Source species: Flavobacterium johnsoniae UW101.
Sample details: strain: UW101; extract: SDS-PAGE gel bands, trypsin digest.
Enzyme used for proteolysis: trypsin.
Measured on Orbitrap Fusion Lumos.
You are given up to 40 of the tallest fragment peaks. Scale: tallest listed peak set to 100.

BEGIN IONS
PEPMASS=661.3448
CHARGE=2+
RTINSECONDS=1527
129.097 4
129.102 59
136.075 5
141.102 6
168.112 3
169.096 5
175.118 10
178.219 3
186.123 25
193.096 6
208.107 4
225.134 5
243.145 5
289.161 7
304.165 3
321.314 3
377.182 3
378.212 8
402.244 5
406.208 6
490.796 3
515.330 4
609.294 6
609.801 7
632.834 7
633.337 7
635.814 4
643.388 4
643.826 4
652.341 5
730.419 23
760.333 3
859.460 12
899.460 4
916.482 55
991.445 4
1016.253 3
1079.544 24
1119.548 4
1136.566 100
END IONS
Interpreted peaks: 136.08 imm Y | 168.11 b(2)-H2O | 169.10 b(2)-NH3 | 175.12 y(1) | 186.12 b(2) | 225.13 b(3)-H2O | 243.15 b(3) | 289.16 y(2) | 378.21 a(4) | 402.24 y(3) | 406.21 b(4) | 515.33 y(4) | 632.83 y(11)(2+) | 633.34 y(11)(2+) 13C | 643.39 y(5) | 652.34 precursor-H2O(2+) | 730.42 y(6) | 859.46 y(7) | 899.46 y(8)-NH3 | 916.48 y(8) | 1079.54 y(9) | 1119.55 y(10)-NH3 | 1136.57 y(10)
Candidates, best first:
- GKGYGESQLLNR (confidence 99%)
Mods: none
Chemical formula: C56H92N18O19
Monoisotopic mass: 1320.6786 Da
Explained intensity: 73%
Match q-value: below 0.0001
Protein match: OmpA/MotB domain protein (Fjoh_3950, A5FCV5)
Position in protein: 617-628
Taxon: Flavobacterium johnsoniae
Neutral mass: 1320.675 Da